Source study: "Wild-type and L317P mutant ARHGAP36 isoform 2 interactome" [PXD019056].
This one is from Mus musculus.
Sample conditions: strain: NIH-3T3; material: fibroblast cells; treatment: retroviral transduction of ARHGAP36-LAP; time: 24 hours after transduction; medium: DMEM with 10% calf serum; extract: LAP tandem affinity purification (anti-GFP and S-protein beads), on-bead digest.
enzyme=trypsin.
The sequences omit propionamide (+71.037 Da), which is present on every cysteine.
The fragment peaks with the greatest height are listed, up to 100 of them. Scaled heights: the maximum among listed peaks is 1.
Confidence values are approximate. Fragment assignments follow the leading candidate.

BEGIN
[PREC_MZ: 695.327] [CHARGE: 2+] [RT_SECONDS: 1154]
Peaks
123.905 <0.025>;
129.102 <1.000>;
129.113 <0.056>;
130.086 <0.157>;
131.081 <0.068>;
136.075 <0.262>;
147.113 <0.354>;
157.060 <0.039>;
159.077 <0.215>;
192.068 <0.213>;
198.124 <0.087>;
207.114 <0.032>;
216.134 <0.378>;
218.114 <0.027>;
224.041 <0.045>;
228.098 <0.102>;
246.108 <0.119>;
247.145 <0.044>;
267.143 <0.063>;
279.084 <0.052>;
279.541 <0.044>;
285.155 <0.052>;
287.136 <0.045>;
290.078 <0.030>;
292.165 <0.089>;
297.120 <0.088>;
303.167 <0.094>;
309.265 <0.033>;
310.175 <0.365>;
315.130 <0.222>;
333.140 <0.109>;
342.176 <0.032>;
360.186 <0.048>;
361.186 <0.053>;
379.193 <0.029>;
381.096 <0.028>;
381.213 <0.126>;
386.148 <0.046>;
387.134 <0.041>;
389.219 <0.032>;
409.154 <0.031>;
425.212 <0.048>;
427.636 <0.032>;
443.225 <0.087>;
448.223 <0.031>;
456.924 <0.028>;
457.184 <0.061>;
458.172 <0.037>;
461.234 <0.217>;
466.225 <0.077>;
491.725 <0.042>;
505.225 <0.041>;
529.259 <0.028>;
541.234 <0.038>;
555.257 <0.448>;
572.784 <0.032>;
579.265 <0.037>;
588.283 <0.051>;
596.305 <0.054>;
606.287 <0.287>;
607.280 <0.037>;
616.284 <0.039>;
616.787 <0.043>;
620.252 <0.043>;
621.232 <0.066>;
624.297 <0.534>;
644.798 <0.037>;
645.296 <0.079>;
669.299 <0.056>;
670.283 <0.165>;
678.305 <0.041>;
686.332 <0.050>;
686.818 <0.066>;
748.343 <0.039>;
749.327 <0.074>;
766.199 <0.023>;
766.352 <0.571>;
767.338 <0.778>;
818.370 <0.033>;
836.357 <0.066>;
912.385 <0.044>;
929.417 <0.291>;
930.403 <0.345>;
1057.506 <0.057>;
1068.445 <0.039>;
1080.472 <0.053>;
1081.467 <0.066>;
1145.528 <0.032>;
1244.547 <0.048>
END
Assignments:
y1 +K	147.113
y2 +Y	310.175
y3 +A	381.213
y4 +C	555.257
y5 +N	669.299
y6 +P	766.352
y7 +Y	929.417
y8 +K	1057.506
y8 2+	529.259
y10 2+ +SS	616.284
y11 2+ +G	644.798
b2 +TG	159.077
b3 +S	246.108
b4 +S	333.140
b5 +K	461.234
b6 +Y	624.297
b9 2+ +PNC	505.225
b10 +A	1080.472
y1-H2O	129.102
y1-NH3	130.086
y2-H2O	292.165
y6-NH3	749.327
y7-NH3	912.385
b3-H2O	228.098
b4-H2O	315.130
b5-H2O	443.225
b6-H2O	606.287
b8-NH3	818.370
a2	131.081
a3	218.114
a6	596.305
precursor-NH3 2+	686.818
internal SK-H2O	198.124
internal SK	216.134
internal SSK-H2O	285.155
internal SSK	303.167
internal GSSK	360.186
internal PNC	386.148
internal KYP	389.219
internal CAY	409.154
internal PNCA	457.184
internal SSKY	466.225
internal PNCAY	620.252
imm Y	136.075
y10 2+ iso1	616.787
b10 iso1	1081.467
Likeliest peptide: TGSSKYPNCAYK
Posterior probability: 99%
Runners-up: none
Modified residues: only the fixed ones
Chemical formula: C60H92N16O20S
Theoretical neutral mass: 1388.6395 Da
Backbone bonds with an ion: 11 of 11
Protein: Ribonuclease pancreatic (RNASE1, P61823)
Protein positions: 113-124